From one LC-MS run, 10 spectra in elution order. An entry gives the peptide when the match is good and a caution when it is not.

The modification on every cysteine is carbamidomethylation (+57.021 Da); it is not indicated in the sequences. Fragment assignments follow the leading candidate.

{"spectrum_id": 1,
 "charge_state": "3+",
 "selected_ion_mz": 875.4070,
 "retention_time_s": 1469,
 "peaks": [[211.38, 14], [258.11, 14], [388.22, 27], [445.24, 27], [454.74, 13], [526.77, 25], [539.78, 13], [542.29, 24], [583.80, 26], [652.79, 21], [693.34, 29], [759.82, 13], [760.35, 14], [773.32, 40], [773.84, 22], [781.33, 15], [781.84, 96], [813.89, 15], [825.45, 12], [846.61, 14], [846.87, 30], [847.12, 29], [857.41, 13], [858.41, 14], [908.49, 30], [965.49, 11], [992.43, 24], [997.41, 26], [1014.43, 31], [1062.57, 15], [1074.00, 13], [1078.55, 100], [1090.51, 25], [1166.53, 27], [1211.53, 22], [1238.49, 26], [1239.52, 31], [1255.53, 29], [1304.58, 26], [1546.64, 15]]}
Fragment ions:
388.22,y4
445.24,y5 +G
908.49,y10
454.74,y10 2+
965.49,y11 +G
1078.55,y12 +P[Oxidation]
539.78,y12 2+
693.34,y15 2+ +P[Oxidation]GH
773.32,b8
1014.43,b11 +P[Oxidation]GA
1239.52,b14 +PGA
1546.64,b17 +P[Oxidation]GH
773.84,b17 2+
992.43,b22 2+
1090.51,b24 2+ +PV
997.41,b11-NH3
258.11,int. GSP[Oxidation]
Ranking:
  GDRGENGSP[Oxidation]GAPGAP[Oxidation]GHP[Oxidation]GPP[Oxidation]GPVGPSGK: very weak
  GDRGENGSPGAP[Oxidation]GAP[Oxidation]GHP[Oxidation]GPP[Oxidation]GPVGPSGK: very weak
Measured neutral mass: 2623.199 Da

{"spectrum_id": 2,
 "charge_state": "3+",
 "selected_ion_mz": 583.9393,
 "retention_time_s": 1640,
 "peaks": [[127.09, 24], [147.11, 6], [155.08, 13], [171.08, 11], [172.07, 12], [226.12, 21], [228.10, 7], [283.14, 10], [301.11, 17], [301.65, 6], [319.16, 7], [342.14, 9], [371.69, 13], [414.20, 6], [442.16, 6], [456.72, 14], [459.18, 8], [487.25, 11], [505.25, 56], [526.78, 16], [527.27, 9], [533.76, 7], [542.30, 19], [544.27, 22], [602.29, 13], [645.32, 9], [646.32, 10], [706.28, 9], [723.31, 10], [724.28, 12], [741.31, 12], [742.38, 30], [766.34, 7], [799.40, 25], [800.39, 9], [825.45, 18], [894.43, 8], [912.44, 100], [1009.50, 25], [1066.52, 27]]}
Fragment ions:
147.11,y1 +K
319.16,y3 +GD
487.25,y5 +PA
544.27,y6 +G
645.32,y7 +T
742.38,y8 +P
371.69,y8 2+
799.40,y9 +G
912.44,y10 +P[Oxidation]
456.72,y10 2+
1009.50,y11 +P
505.25,y11 2+
1066.52,y12 +G
533.76,y12 2+
646.32,y14 2+ +PQ
172.07,b2 +NG
301.11,b3 +E
459.18,b5 +TG
741.31,b8 +PQG
894.43,y10-H2O
442.16,b5-NH3
723.31,b8-H2O
724.28,b8-NH3
127.09,int. GP-CO
155.08,int. GP
171.08,int. P[Oxidation]G
226.12,int. PQ
283.14,int. GPQ
Ranking:
  NGETGPQGPP[Oxidation]GPTGPAGDK: strong
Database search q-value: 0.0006
Measured neutral mass: 1748.796 Da

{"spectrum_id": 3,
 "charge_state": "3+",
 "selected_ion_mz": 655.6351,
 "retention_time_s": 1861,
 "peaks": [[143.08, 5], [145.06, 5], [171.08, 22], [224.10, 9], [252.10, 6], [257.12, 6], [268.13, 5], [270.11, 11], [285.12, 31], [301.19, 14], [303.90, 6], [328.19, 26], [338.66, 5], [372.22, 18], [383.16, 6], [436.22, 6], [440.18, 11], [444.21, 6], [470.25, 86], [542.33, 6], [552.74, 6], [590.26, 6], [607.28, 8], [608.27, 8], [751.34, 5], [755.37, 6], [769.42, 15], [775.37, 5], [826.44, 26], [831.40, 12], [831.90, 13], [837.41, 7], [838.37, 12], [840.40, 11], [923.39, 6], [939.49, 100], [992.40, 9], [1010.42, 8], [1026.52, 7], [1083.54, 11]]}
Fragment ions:
301.19,y3 +GPK
372.22,y4 +A
542.33,y6 +GI
328.19,y7 2+ +P[Oxidation]
769.42,y8 +N
826.44,y9 +G
939.49,y10 +P[Oxidation]
470.25,y10 2+
1026.52,y11 +S
1083.54,y12 +G
270.11,b3 +DGP
383.16,b4 +P[Oxidation]
440.18,b5 +G
252.10,b3-H2O
145.06,a2
143.08,int. P[Oxidation]G-CO
171.08,int. P[Oxidation]G
268.13,int. GPP[Oxidation]
285.12,int. P[Oxidation]GN
Ranking:
  DGPP[Oxidation]GP[Oxidation]AGNSGSP[Oxidation]GNP[Oxidation]GIAGPK: moderate
Measured neutral mass: 1963.883 Da

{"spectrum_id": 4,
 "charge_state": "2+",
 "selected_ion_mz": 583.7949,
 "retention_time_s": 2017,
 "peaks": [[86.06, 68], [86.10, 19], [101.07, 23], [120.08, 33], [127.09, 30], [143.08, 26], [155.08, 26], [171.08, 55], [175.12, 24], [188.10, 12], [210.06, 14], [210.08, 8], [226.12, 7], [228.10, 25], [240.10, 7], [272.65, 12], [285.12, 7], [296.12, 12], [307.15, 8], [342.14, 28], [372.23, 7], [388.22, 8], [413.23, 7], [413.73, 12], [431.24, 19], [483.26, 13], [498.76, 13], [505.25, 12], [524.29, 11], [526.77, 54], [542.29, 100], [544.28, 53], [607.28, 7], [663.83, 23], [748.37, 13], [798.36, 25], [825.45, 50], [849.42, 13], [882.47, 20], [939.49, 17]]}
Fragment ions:
372.23,y4
542.29,y6 +P[Oxidation]G
825.45,y9 +P[Oxidation]GL
413.23,y9 2+
882.47,y10 +G
939.49,y11 +G
526.77,y12 2+ +P[Oxidation]
228.10,b3 +GGP[Oxidation]
285.12,b4 +G
342.14,b5 +G
210.08,b3-H2O
607.28,b8-H2O
226.12,int. GPA
86.10,immonium L/I
Ranking:
  GGP[Oxidation]GGP[Oxidation]GLP[Oxidation]GPAGK: very weak
Measured neutral mass: 1165.575 Da

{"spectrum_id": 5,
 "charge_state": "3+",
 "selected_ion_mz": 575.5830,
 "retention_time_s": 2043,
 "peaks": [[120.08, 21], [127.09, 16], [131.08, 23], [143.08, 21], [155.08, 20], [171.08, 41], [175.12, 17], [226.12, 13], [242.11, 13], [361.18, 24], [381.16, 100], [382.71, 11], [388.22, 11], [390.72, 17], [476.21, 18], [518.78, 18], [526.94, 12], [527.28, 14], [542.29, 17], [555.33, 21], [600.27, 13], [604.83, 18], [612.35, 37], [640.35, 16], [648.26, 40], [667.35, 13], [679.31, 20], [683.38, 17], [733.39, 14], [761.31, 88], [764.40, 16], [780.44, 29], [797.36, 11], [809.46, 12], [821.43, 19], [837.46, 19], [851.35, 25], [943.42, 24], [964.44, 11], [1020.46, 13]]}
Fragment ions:
175.12,y1 +R
361.18,y3 +GE
476.21,y4 +D
648.26,y6 +GD
761.31,y7 +P[Oxidation]
381.16,y7 2+
851.35,b10
964.44,b11 +I
242.11,int. GPS
Ranking:
  GDP[Oxidation]GPSGPP[Oxidation]GIP[Oxidation]GDDGER: very weak
Measured neutral mass: 1723.727 Da

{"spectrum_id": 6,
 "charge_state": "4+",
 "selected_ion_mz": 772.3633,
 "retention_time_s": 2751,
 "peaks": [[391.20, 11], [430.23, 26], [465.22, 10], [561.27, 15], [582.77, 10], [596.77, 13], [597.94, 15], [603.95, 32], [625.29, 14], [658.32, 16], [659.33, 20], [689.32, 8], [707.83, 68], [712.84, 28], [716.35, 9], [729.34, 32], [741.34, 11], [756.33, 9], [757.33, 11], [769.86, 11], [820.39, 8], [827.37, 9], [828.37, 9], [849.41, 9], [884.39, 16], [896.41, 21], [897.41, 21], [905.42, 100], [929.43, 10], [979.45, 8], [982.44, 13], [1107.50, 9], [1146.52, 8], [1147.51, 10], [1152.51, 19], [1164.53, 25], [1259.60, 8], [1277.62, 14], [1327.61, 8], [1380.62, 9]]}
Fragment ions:
430.23,y4
729.34,y7 +P[Oxidation]GE
1327.61,y13
712.84,y14 2+ +P
741.34,y15 2+ +G
769.86,y16 2+ +G
820.39,y17 2+ +T
905.42,y19 2+ +P[Oxidation]G
603.95,y19 3+
979.45,b11
1107.50,b12 +Q
1164.53,b13 +G
1277.62,b14 +I
896.41,y19-H2O 2+
1146.52,b13-H2O
1147.51,b13-NH3
1259.60,b14-H2O
Ranking:
  GDSGPP[Oxidation]GPQGLQGIP[Oxidation]GTGGPP[Oxidation]GENGKP[Oxidation]GEP[Oxidation]GP[Oxidation]K: very weak
Measured neutral mass: 3085.424 Da

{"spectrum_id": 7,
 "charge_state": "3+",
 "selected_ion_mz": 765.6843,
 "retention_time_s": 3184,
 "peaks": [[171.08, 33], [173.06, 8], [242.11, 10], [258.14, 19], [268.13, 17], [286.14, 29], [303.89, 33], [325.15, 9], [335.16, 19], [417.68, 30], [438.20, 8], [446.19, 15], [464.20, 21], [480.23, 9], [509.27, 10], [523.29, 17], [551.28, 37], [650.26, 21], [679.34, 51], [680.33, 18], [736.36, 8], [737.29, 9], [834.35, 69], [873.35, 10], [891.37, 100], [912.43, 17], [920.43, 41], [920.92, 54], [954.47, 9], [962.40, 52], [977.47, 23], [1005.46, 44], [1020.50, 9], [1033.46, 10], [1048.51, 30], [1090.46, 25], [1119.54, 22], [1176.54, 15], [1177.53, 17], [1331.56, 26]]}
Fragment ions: nothing assigned
Ranking: no reliable match
Measured neutral mass: 2294.031 Da

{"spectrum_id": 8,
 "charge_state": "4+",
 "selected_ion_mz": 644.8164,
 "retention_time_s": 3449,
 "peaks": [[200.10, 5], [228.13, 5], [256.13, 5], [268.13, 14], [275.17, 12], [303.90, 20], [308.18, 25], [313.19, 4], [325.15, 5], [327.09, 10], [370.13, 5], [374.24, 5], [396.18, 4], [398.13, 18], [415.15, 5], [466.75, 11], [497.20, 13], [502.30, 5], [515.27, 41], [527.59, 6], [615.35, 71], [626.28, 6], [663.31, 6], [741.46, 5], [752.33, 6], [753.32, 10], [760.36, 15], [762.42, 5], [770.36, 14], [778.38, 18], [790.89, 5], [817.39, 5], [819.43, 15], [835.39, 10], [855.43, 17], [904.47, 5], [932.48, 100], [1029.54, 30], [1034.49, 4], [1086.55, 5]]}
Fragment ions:
275.17,y3 +GAK
374.24,y4 +V
502.30,y6 +GA
615.35,y7 +P[Oxidation]
308.18,y7 2+
762.42,y8 +F
819.43,y9 +G
932.48,y10 +P[Oxidation]
466.75,y10 2+
1029.54,y11 +P
515.27,y11 2+
1086.55,y12 +G
855.43,y19 2+
415.15,b5
327.09,b4-NH3
398.13,b5-NH3
497.20,b6-NH3
752.33,b10-H2O
753.32,b10-NH3
200.10,int. GAA
228.13,int. GAV
256.13,int. GPT
268.13,int. GPP[Oxidation]
325.15,int. GPP[Oxidation]G
Ranking:
  GNDGAVGAAGPP[Oxidation]GPTGPTGPP[Oxidation]GFP[Oxidation]GAVGAK: very weak
Measured neutral mass: 2575.236 Da

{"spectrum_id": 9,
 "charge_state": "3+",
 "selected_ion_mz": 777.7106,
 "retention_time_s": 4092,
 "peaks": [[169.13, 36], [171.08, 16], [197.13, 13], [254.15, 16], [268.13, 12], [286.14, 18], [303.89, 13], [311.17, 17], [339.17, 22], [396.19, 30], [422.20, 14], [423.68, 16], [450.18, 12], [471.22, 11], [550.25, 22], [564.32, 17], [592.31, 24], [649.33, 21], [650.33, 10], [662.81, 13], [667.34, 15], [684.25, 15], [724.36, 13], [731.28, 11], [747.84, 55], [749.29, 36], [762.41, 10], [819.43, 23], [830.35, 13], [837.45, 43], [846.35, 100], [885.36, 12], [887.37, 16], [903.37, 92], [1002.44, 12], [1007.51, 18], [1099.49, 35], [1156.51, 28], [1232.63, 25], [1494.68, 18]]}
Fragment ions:
846.35,y8
423.68,y8 2+
903.37,y9 +G
1002.44,y10 +V
1099.49,y11 +P
550.25,y11 2+
1156.51,y12 +G
662.81,y14 2+ +PA
1494.68,y16 +P[Oxidation]G
747.84,y16 2+
286.14,b3 +DGL
471.22,b5 +QG
667.34,b7 +PV
724.36,b8 +G
837.45,b9 +L
1007.51,b11 +P[Oxidation]G
1232.63,b14 +PAG
885.36,y9-H2O
268.13,b3-H2O
396.19,b4-H2O
649.33,b7-H2O
819.43,b9-H2O
169.13,int. PV-CO
171.08,int. P[Oxidation]G
197.13,int. PV
254.15,int. GPV
311.17,int. GPVG
339.17,int. P[Oxidation]GPA
Ranking:
  DGLQGPVGLP[Oxidation]GPAGPVGP[Oxidation]P[Oxidation]GEDGDK: weak
Measured neutral mass: 2330.110 Da

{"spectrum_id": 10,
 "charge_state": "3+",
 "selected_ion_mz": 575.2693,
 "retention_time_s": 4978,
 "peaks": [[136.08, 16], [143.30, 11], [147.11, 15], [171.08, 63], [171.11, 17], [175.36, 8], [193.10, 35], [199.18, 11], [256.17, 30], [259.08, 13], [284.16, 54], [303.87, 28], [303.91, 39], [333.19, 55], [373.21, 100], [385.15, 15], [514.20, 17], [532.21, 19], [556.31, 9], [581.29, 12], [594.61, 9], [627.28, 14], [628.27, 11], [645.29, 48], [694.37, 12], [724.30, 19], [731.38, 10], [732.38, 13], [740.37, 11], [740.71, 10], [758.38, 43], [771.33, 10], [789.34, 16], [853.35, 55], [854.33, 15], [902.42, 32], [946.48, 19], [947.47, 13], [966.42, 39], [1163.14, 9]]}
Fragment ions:
147.11,y1 +K
333.19,y2 +W
724.30,y5 +M[Oxidation]ED
853.35,y6 +E
966.42,y7 +I
532.21,b5
645.29,b6 +L
758.38,b7 +L
789.34,y6-CH4SO
385.15,b4-H2O
514.20,b5-H2O
581.29,b6-CH4SO
627.28,b6-H2O
740.37,b7-H2O
Ranking:
  M[Oxidation]GPTELLIEM[Oxidation]EDWK: weak
  MGP[Oxidation]TELLIEM[Oxidation]EDWK: very weak
Measured neutral mass: 1722.786 Da

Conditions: Sampled organism(s): Mus musculus. The study asks how internal organs heal injuries, tracing preexisting extracellular matrix labeled with NHS-biotin (EZ-LINK) on the mesothelial surface of peritoneum, liver and cecum. Twenty-four hours after injury at a site distant from the label, labeled matrix from the original patch and from the wound was pulled down and analysed by proteomics to compare organ-specific matrix composition. Conditions of this sample: strain: C57BL/6J; genotype: wild type; material: peritoneum; site: distant wound; treatment: surface matrix labeling with NHS-biotin and distant injury; time: 24 hours post injury; extract: streptavidin pulldown of biotin-labeled matrix. The peptides result from digestion with trypsin. Tandem mass spectra were obtained on Q Exactive HF by means of HCD fragmentation.